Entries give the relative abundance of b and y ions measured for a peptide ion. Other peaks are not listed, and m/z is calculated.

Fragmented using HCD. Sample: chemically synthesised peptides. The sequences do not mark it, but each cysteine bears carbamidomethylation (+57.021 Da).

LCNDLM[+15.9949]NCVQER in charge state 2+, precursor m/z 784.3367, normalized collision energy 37
175.1190 <592>[y1]  274.1220 <666>[b2]  304.1616 <343>[y2]  388.1649 <91>[b3]  432.2201 <606>[y3]  476.7024 <21>[y7++]  503.1919 <272>[b4]  531.2885 <388>[y4]  616.2759 <30>[b5]  691.3192 <485>[y5]
763.3113 <19>[b6]  805.3621 <1000>[y6]  952.3975 <323>[y7]  1065.4816 <166>[y8]  1180.5085 <111>[y9]  1294.5514 <145>[y10]

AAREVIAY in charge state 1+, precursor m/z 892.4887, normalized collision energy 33
143.0815 <143>[b2]  253.1183 <93>[y2]  299.1826 <774>[b3]  428.2252 <671>[b4]  527.2936 <575>[b5]  640.3777 <595>[b6]  711.4148 <1000>[b7]  750.4145 <272>[y6]

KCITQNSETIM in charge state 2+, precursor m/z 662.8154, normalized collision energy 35
150.0583 <1000>[y1]  263.1424 <683>[y2]  289.1329 <195>[b2]  402.2169 <618>[b3]  416.7027 <407>[b7++]  503.2646 <311>[b4]  531.7479 <470>[b9++]  580.2647 <115>[y5]  631.3232 <516>[b5]  745.3661 <558>[b6]
832.3982 <481>[b7]  961.4407 <506>[b8]  1062.4884 <595>[b9]

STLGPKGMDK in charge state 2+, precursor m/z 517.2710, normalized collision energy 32
147.1128 <312>[y1]  189.0870 <420>[b2]  262.1397 <139>[y2]  338.1783 <106>[y6++]  359.1925 <61>[b4]  366.6891 <234>[y7++]  423.2311 <607>[y8++]  444.2182 <24>[b9++]  450.2017 <226>[y4]  473.7549 <202>[y9++]
578.2966 <54>[y5]  641.3617 <24>[b7]  675.3494 <377>[y6]  732.3709 <1000>[y7]  772.4022 <83>[b8]  845.4550 <521>[y8]  887.4291 <300>[b9]

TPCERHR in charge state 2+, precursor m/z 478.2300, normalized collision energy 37
175.1190 <1000>[y1]  199.1077 <75>[b2]  299.1644 <54>[y4++]  312.1779 <340>[y2]  359.1384 <15>[b3]  379.1797 <66>[y5++]  427.7061 <554>[y6++]  468.2790 <71>[y3]  488.1810 <18>[b4]  597.3216 <52>[y4]
644.2820 <192>[b5]  757.3522 <78>[y5]  781.3410 <98>[b6]

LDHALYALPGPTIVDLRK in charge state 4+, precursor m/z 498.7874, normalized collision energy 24
147.1128 <4>[y1]  208.6526 <4>[y3++]  219.1108 <1>[b4++]  266.1661 <1>[y4++]  282.1799 <1>[y7+++]  303.2139 <1>[y2]  314.5308 <1>[y8+++]  315.7003 <6>[y5++]  357.1845 <5>[b6++]  365.8889 <217>[y10+++]
366.1772 <4>[b3]  372.2423 <1>[y6++]  392.7030 <35>[b7++]  403.5836 <12>[y11+++]  416.2980 <36>[y3]  422.7662 <1>[y7++]  437.2143 <16>[b4]  449.2451 <18>[b8++]  471.2926 <77>[y8++]  481.6170 <1>[y13+++]
497.7715 <1>[b9++]  499.8033 <66>[y9++]  526.2822 <2>[b10++]  531.3250 <20>[y4]  548.3297 <1000>[y10++]  550.2984 <26>[b5]  604.8717 <30>[y11++]  627.0194 <1>[y17+++]  630.3933 <33>[y5]  640.3903 <11>[y12++]
713.3617 <32>[b6]  721.9219 <3>[y13++]  743.4774 <12>[y6]  784.3988 <266>[b7]  844.5251 <5>[y7]  897.4828 <35>[b8]  941.5778 <7>[y8]  998.5993 <9>[y9]  1095.6521 <1>[y10]

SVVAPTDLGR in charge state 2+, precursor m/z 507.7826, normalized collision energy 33
175.1190 <124>[y1]  187.1077 <1000>[b2]  232.1404 <27>[y2]  281.1532 <5>[y5++]  286.1761 <576>[b3]  329.6796 <841>[y6++]  345.2245 <340>[y3]  357.2133 <57>[b4]  365.1981 <63>[y7++]  460.2514 <81>[y4]
464.2665 <2>[y9++]  555.3137 <3>[b6]  561.2991 <112>[y5]  658.3519 <883>[y6]  729.3890 <432>[y7]  828.4574 <406>[y8]  840.4462 <4>[b9]  927.5258 <2>[y9]

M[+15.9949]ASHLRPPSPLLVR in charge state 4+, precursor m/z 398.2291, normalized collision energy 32
175.1190 <397>[y1]  194.1394 <19>[y3++]  219.0798 <41>[b2]  274.1874 <330>[y2]  299.2078 <111>[y5++]  306.1118 <21>[b3]  331.8360 <15>[b9+++]  356.6816 <22>[b6++]  387.2714 <1000>[y3]  405.2080 <65>[b7++]
428.9348 <41>[y11+++]  443.1707 <18>[b4]  453.7343 <33>[b8++]  457.9455 <10>[y12+++]  481.6245 <15>[y13+++]  497.2504 <362>[b9++]  500.3555 <345>[y4]  517.8271 <26>[y9++]  545.7767 <29>[b10++]  574.3691 <57>[y10++]
597.4083 <164>[y5]  602.3188 <24>[b11++]  642.8986 <18>[y11++]  684.4403 <12>[y6]  712.3559 <28>[b6]  878.5458 <18>[y8]  993.4935 <8>[b9]

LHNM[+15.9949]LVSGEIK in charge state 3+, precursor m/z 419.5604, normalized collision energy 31
147.1128 <364>[y1]  251.1503 <232>[b2]  256.6179 <184>[b4++]  260.1969 <385>[y2]  313.1600 <38>[b5++]  365.1932 <259>[b3]  446.2609 <157>[y4]  512.2286 <824>[b4]  533.2930 <1000>[y5]  625.3126 <344>[b5]
632.3614 <237>[y6]

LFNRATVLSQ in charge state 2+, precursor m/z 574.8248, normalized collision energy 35
147.0764 <1000>[y1]  234.1084 <911>[y2]  347.1925 <43>[y3]  375.2027 <23>[b3]  531.3038 <177>[b4]  602.3409 <51>[b5]  703.3886 <270>[b6]  802.4570 <801>[b7]  915.5411 <529>[b8]  1002.5731 <181>[b9]
1035.5582 <84>[y9]

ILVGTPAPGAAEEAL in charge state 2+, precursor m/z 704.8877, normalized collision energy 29
132.1019 <676>[y1]  203.1390 <768>[y2]  227.1754 <850>[b2]  332.1816 <93>[y3]  484.3130 <318>[b5]  652.4028 <456>[b7]  757.3727 <1000>[y8]  877.5142 <211>[b10]  925.4625 <274>[y10]  948.5513 <278>[b11]
1077.5939 <282>[b12]  1206.6365 <176>[b13]

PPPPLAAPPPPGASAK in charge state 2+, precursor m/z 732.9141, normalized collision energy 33
147.1128 <224>[y1]  195.1128 <269>[b2]  218.1499 <104>[y2]  305.1819 <109>[y3]  411.2294 <94>[y9++]  502.3024 <59>[b5]  530.2933 <112>[y6]  573.3395 <80>[b6]  587.3350 <58>[y13++]  627.3461 <259>[y7]
635.8613 <1000>[y14++]  644.3766 <326>[b7]  684.3877 <596>[y15++]  724.3988 <279>[y8]  741.4294 <66>[b8]  821.4516 <955>[y9]  892.4887 <161>[y10]  1173.6626 <123>[y13]  1270.7155 <279>[y14]

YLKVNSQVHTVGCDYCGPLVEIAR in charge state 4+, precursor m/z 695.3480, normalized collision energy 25
175.1190 <50>[y1]  246.1561 <46>[y2]  277.1547 <25>[b2]  294.1792 <23>[y5++]  359.2401 <72>[y3]  399.2476 <385>[y7++]  405.2496 <15>[b3]  417.2294 <13>[b7++]  427.7584 <163>[y8++]  488.2827 <338>[y4]
507.7737 <148>[y9++]  534.5962 <120>[b14+++]  585.8170 <14>[b10++]  587.3511 <364>[y5]  588.9506 <53>[b15+++]  635.3511 <57>[b11++]  642.2942 <30>[b16+++]  661.3013 <35>[b17+++]  663.8619 <71>[b12++]  693.6523 <27>[b18+++]
700.4352 <123>[y6]  743.8772 <110>[b13++]  797.4880 <387>[y7]  801.3907 <1000>[b14++]  854.5094 <609>[y8]  872.4405 <22>[y23+++]  882.9223 <396>[b15++]  962.9377 <138>[b16++]  991.4484 <276>[b17++]  1014.5401 <210>[y9]
1096.5168 <59>[b19++]

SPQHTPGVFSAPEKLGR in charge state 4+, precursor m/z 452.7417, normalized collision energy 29
175.1190 <47>[y1]  185.0921 <83>[b2]  225.6084 <35>[b4++]  232.1404 <99>[y2]  237.1634 <39>[y4++]  276.1323 <104>[b5++]  313.1506 <20>[b3]  335.5223 <101>[y9+++]  345.2245 <171>[y3]  350.2110 <950>[y6++]
353.1694 <63>[b7++]  385.7296 <297>[y7++]  402.7036 <64>[b8++]  419.9032 <580>[y12+++]  429.2456 <486>[y8++]  450.2096 <148>[b4]  453.5858 <88>[y13+++]  473.3195 <212>[y4]  476.2378 <45>[b9++]  499.2720 <40>[y14+++]
502.7798 <1000>[y9++]  519.7538 <16>[b10++]  541.9583 <25>[y15+++]  545.2826 <25>[b16+++]  551.2573 <225>[b5]  574.3091 <146>[y16+++]  580.8248 <374>[y11++]  602.3621 <139>[y5]  629.3511 <423>[y12++]  679.8750 <70>[y13++]
699.4148 <705>[y6]  705.3315 <199>[b7]  748.4044 <28>[y14++]  770.4519 <122>[y7]  804.3999 <103>[b8]  857.4839 <180>[y8]  1004.5524 <99>[y9]  1160.6422 <12>[y11]  1257.6949 <10>[y12]